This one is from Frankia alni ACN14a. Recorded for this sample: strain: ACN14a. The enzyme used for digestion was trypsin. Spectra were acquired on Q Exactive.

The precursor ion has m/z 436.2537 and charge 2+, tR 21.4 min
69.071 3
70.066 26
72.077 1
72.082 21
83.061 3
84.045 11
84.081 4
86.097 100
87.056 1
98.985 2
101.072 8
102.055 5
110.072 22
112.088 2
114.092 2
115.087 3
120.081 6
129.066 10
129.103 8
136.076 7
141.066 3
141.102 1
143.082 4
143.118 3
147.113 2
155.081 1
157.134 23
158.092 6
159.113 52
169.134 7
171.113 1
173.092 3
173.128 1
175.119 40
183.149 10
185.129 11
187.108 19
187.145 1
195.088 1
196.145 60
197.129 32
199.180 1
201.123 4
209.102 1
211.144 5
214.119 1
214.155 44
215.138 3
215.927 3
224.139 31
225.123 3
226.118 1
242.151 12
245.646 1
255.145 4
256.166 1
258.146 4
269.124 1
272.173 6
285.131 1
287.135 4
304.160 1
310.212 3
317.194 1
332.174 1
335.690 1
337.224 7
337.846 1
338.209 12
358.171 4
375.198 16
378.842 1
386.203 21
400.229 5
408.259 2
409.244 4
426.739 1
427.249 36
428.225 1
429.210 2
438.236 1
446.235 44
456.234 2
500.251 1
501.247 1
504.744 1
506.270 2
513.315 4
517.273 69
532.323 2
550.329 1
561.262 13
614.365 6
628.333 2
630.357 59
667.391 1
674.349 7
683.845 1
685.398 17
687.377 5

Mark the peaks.
y1 +R 175.119, y2 +E 304.160, y3 +A 375.198, y4 +A 446.235, y5 +A 517.273, y6 +I 630.357, b2 +QI 242.151, y1-NH3 158.092, y2-NH3 287.135, y3-NH3 358.171, y4-H2O 428.225, y4-NH3 429.210, y5-NH3 500.251, b2-H2O 224.139, b2-NH3 225.123, b3-H2O 337.224, b3-NH3 338.209, b4-H2O 408.259, b4-NH3 409.244, b6-H2O 550.329, a1 101.072, a2 214.155, precursor-H2O²⁺ 427.249, internal AA-CO 115.087, internal AA 143.082, internal IA-CO 157.134, internal IA 185.129, internal AAA 214.119, internal IAA 256.166, immonium E-H2O 84.045, immonium L/I 86.097, immonium E 102.055, immonium R-NH3 112.088

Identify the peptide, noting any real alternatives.
QIIAAAER, high

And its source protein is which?
NERD domain-containing protein (FRAAL6637, Q0RBC6), residues 248 to 255.

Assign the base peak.
Identity of m/z 86.097: immonium L/I - the immonium ion of leucine or isoleucine.

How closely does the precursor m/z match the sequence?
Theoretical m/z = 436.2534, thus error = +0.6 ppm.

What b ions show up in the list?
b2.